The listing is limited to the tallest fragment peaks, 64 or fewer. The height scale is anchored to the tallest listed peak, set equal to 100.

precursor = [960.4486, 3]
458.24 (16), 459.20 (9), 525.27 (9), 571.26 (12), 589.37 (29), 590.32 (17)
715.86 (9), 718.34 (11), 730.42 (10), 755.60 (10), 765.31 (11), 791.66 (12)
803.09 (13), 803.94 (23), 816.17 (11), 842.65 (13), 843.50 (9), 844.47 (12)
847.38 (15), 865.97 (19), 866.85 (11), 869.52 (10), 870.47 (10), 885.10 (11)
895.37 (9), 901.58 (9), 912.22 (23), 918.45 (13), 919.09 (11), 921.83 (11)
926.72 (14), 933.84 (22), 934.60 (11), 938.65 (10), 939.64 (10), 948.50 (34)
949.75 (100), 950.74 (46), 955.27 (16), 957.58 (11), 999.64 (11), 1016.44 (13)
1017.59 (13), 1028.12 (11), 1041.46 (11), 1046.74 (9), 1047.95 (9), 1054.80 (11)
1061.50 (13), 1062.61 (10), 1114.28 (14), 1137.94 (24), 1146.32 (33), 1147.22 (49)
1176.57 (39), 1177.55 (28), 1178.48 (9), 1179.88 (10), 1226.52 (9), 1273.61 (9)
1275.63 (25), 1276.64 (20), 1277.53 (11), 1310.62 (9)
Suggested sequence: AM(+15.99)GISIPSPVMENNFVDLTEDTEEPK
Estimated probability: 0.90
PTMs: oxidation on M2
Error: -0.4 ppm
Intensity explained: 28%
Backbone bonds with an ion: 8 of 25
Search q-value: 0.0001
Protein's organism: Homo sapiens
Marked peaks: 718.34 = y6; 847.38 = y7; 948.50 = y8; 1061.50 = y9; 1176.57 = y10; 1275.63 = y11; 1146.32 = y20(2+); 589.37 = b6; 870.47 = b9; 803.09 = b15(2+); 458.24 = b5-H2O; 1062.61 = y9+i; 1177.55 = y10+i; 1276.64 = y11+i

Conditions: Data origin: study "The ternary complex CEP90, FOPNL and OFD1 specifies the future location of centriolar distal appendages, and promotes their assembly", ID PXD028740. The sample is from Homo sapiens. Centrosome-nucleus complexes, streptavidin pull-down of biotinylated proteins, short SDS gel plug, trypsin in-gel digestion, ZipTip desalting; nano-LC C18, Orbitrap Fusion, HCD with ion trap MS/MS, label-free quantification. Sample details: strain: HEK293 Flp-In T-REx; material: centrosome-nucleus complexes; extract: streptavidin pull-down (BioID). Proteolysis: trypsin. Spectra were recorded on Orbitrap Fusion using CID fragmentation. Fragment masses are of low resolution, good to about 0.5 m/z.